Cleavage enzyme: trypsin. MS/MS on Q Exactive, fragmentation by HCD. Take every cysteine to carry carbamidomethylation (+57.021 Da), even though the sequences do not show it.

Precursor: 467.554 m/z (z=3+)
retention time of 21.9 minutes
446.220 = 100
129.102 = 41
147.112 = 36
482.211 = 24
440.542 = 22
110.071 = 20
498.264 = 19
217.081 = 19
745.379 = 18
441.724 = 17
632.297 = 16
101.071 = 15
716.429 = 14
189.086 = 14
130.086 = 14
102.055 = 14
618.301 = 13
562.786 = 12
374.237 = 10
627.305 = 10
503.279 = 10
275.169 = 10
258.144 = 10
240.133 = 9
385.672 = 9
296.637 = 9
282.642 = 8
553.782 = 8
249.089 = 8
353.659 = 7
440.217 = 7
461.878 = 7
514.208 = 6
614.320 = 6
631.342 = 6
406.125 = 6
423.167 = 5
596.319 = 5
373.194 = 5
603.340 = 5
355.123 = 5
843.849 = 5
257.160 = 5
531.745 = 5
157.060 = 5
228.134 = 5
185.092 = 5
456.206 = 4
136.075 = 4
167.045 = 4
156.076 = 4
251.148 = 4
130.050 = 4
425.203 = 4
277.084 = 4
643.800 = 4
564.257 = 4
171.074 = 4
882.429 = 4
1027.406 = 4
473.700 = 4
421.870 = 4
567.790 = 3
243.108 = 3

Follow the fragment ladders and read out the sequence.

For precursor m/z 467.554 and charge 3+: neutral mass 1399.640 Da.

From a start of water plus a proton (19.018), the y ions read from the C-terminal end:
y1 147.112: +128.094 = K
y2 275.169: +128.057 = Q
y3 374.237: +99.068 = V
y4 503.279: +129.042 = E
y5 631.342: +128.063 = Q
y6 745.379: +114.037 = N
y7 882.429: +137.050 = H
Subtracting the last y ion from MH+: 518.22 = a gap (residues unknown)

b ions in order from the N-terminus, measured from a proton (1.007):
b2 277.084: +276.077 = possibly E + M(+15.99) (order not shown)
b3 406.125: +129.041 = E
b? 1027.406: +621.281 = a gap (residues unknown)
Final b -> MH+ less water: 355.23 = a gap (residues unknown)

The complement of y 882.429 lies 113.10 from b 406.125: L/I

So far the sequence reads [276.077 Da]ELHNQEVQK, with masses in place of the unread parts. Mass does not tell L from I, so L stands for either.

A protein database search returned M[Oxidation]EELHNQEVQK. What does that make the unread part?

Gap 276.077 -> M[Oxidation]E (276.078)
Peptide mass: 1399.640 Da (calculated).

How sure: 0.99
Identified fragments:
mz,ion
101.071,imm. Q
102.055,imm. E
110.071,imm. H
129.102,y1-H2O
130.086,y1-NH3
147.112,y1
249.089,a2
257.160,y2-H2O
258.144,y2-NH3
275.169,y2
277.084,b2
373.194,y6++
374.237,y3
406.125,b3
441.724,y7++
446.220,prec-CH4SO+++
461.878,prec-NH3+++
498.264,y8++
503.279,y4
514.208,b8++
553.782,y9-H2O++
562.786,y9++
618.301,y10-H2O++
627.305,y10++
631.342,y5
745.379,y6
882.429,y7
1027.406,b8